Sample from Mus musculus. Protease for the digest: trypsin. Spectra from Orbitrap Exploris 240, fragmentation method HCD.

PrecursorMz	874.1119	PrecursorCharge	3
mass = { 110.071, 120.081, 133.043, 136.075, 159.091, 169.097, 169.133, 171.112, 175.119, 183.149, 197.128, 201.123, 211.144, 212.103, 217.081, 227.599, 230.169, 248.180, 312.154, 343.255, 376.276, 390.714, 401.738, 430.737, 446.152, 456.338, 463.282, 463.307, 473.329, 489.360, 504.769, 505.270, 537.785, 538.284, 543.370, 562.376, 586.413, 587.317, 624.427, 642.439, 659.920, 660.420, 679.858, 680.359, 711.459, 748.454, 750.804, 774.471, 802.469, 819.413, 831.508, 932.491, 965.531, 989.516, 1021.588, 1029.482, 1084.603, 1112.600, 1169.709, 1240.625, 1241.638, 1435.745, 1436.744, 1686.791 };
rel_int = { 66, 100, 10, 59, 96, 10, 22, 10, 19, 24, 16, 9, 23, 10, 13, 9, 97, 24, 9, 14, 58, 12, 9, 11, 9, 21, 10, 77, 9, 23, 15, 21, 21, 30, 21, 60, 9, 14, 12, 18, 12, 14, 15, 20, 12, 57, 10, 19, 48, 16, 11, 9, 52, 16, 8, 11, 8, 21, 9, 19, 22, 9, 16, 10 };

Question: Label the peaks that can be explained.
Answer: 376.276 = y(1) +K[+229.1629], 463.307 = y(2) +S, 562.376 = y(3) +V, 748.454 = y(4) +W, 343.255 = b(1) +[+229.1629]-L, 456.338 = b(2) +I, 543.370 = b(3) +S, 642.439 = b(4) +V, 802.469 = b(5) +C[+57.0215], 965.531 = b(6) +Y, 1112.600 = b(7) +F, 1241.638 = b(8) +E, 1686.791 = b(12), 624.427 = b(4)-H2O, 774.471 = a(5), 1084.603 = a(7), 201.123 = int(IS), 217.081 = int(ES), 446.152 = int(SEND), 120.081 = imm. F, 133.043 = imm. C(cam), 136.075 = imm. Y, 159.091 = imm. W, 230.169 = tag ion

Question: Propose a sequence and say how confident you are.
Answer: [+229.1629]-LISVC[+57.0215]YFESENDWWVSK[+229.1629] (99%)

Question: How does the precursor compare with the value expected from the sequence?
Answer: Against the calculated m/z of 874.1101, the error is +2.0 ppm.

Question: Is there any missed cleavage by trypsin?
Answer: No.

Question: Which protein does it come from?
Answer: Actin-related protein 2/3 complex subunit 1A (Arpc1a, Q9R0Q6), residues 119 to 135.